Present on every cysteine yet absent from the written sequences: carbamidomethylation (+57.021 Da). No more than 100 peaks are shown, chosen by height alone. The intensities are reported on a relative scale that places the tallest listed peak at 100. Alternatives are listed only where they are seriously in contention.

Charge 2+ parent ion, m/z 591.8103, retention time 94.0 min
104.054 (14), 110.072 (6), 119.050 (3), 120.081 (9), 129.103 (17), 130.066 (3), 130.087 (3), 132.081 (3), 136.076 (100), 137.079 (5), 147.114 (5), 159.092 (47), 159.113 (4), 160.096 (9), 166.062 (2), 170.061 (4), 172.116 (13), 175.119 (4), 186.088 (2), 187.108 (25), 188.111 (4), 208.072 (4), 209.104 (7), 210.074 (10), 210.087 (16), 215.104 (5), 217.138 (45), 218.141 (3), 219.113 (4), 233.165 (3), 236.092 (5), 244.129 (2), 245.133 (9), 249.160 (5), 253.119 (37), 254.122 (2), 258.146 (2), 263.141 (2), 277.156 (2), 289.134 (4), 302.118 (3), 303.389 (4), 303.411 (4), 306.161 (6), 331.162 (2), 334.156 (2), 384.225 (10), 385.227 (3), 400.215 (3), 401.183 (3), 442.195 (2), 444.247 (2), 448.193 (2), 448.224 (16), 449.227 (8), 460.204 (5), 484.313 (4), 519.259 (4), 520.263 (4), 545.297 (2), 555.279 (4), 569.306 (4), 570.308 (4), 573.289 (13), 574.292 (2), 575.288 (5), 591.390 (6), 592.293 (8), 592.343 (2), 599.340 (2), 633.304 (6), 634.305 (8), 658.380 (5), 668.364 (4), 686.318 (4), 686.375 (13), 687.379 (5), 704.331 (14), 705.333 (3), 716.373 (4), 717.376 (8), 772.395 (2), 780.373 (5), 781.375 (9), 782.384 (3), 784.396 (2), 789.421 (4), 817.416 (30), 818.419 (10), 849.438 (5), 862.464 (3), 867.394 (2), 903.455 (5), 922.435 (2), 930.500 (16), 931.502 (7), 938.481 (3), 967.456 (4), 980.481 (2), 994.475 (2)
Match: MLSDKEIIYA
Estimated confidence: 0.98
Modified residues: none
Precursor mass error: +4.9 ppm
Intensity explained: 42%
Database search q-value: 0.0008
Neutral mass: 1181.606 Da
Residues the ladder does not order: M1-L2, S3-K5, Y9-A10
Labelled peaks: 253.119 y2, 938.481 y8, 245.133 b2, 575.288 b5, 704.331 b6, 817.416 b7, 930.500 b8, 686.318 b6-H2O, 217.138 a2, 789.421 a7, 331.162 int SDK, 444.247 int LSDK, 460.204 int SDKE, 484.313 int KEII, 104.054 immonium M, 136.076 immonium Y, 137.079 immonium Y M+1, 218.141 a2 M+1, 254.122 y2 M+1, 705.333 b6 M+1, 818.419 b7 M+1, 931.502 b8 M+1

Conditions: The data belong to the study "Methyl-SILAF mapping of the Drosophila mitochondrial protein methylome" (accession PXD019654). Source organism: Drosophila melanogaster. Proteins were proteolysed with trypsin. Fragmentation mode: HCD.